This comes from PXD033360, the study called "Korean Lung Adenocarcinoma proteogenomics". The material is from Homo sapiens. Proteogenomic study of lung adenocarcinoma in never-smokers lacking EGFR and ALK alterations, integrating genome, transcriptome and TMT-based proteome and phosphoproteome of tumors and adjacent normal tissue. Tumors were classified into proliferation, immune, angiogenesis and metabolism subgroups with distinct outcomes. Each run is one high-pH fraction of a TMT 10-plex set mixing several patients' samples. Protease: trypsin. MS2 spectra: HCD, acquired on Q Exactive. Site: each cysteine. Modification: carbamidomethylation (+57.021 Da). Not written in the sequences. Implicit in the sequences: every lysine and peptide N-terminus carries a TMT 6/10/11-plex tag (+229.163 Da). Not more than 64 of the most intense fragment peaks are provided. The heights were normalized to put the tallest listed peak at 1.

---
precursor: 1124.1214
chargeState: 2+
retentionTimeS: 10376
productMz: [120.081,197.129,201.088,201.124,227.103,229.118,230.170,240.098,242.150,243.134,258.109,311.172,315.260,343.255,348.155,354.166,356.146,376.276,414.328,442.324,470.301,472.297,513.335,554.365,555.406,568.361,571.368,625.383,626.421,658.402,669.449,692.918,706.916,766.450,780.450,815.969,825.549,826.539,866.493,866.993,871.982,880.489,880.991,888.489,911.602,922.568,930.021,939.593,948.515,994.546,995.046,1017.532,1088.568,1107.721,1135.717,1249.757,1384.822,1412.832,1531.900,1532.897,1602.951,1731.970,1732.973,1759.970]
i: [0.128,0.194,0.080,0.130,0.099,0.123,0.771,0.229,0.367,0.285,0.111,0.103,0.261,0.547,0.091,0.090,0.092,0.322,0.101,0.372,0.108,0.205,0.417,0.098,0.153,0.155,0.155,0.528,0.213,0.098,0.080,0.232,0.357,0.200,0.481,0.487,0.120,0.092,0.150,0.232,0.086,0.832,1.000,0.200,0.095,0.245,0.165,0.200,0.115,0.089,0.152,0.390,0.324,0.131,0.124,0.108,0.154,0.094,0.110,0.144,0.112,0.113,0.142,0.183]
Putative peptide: LVLNRNPVNYFAEVEQI
Certainty: uncertain, 50%
Lower-ranked matches: LVLNRNPVNYFAEVEQL - uncertain, 50%
Measured neutral mass: 2246.228 Da
Peak annotations under the best match: 343.255 b1 | 442.324 b2 | 555.406 b3 | 669.449 b4 | 825.549 b5 | 939.593 b6 | 1135.717 b8 | 568.361 b8 2+ | 1249.757 b9 | 625.383 b9 2+ | 1412.832 b10 | 706.916 b10 2+ | 780.450 b11 2+ | 815.969 b12 2+ | 1759.970 b13 | 880.489 b13 2+ | 930.021 b14 2+ | 994.546 b15 2+ | 242.150 y2-H2O | 243.134 y2-NH3 | 922.568 b6-NH3 | 871.982 b13-NH3 2+ | 315.260 a1 | 414.328 a2 | 911.602 a6 | 1107.721 a8 | 1384.822 a10 | 1731.970 a13 | 197.129 internal-PV | 201.088 internal-AE | 201.124 internal-EV-CO | 229.118 internal-EV | 240.098 internal-EQ-H2O | 258.109 internal-EQ | 311.172 internal-NPV | 348.155 internal-FAE | 120.081 imm F | 230.170 whole tag | 880.991 b13 2+ isotope | 995.046 b15 2+ isotope | 1732.973 a13 isotope